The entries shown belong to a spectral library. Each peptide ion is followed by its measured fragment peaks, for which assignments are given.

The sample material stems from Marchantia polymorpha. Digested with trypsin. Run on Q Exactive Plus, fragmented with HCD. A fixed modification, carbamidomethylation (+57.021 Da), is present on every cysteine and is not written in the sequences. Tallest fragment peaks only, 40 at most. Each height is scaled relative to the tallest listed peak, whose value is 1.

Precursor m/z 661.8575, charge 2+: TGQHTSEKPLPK
m_z=101.0715 h=0.082 id=imm Q
m_z=101.1082 h=0.045 id=imm K
m_z=110.0713 h=0.210 id=imm H
m_z=116.0823 h=0.060
m_z=129.1022 h=0.217 id=y1-H2O
m_z=147.1132 h=0.152 id=y1
m_z=175.1194 h=0.122
m_z=203.0027 h=0.042
m_z=226.1548 h=0.176 id=y2-H2O
m_z=239.1136 h=0.047 id=int(HT)
m_z=244.1654 h=1.000 id=y2
m_z=287.1377 h=0.076 id=b3
m_z=288.2033 h=0.067
m_z=396.1997 h=0.107 id=a4
m_z=424.1946 h=0.109 id=b4
m_z=454.3022 h=0.179 id=y4
m_z=483.7341 h=0.064 id=b9^2
m_z=509.7893 h=0.100 id=y9-H2O^2
m_z=518.7906 h=0.235 id=y9^2
m_z=525.2439 h=0.145 id=b5
m_z=526.2841 h=0.045
m_z=540.2787 h=0.112 id=b10^2
m_z=572.2526 h=0.110
m_z=573.8204 h=0.052 id=y10-H2O^2
m_z=574.3136 h=0.100 id=y10-NH3^2
m_z=582.4016 h=0.091 id=y5
m_z=582.8250 h=0.070 id=y10^2
m_z=611.8483 h=0.042
m_z=651.3379 h=0.089
m_z=652.8531 h=0.439 id=parent-H2O^2
m_z=724.2992 h=0.047 id=b7-NH3
m_z=741.3151 h=0.087 id=b7
m_z=793.4180 h=0.060
m_z=798.4754 h=0.159 id=y7
m_z=869.4147 h=0.148 id=b8
m_z=899.5156 h=0.244 id=y8
m_z=900.5313 h=0.105
m_z=1036.5735 h=0.106 id=y9
m_z=1061.5305 h=0.101 id=b10-H2O
m_z=1079.5448 h=0.363 id=b10
Assignment confidence: firm, 99%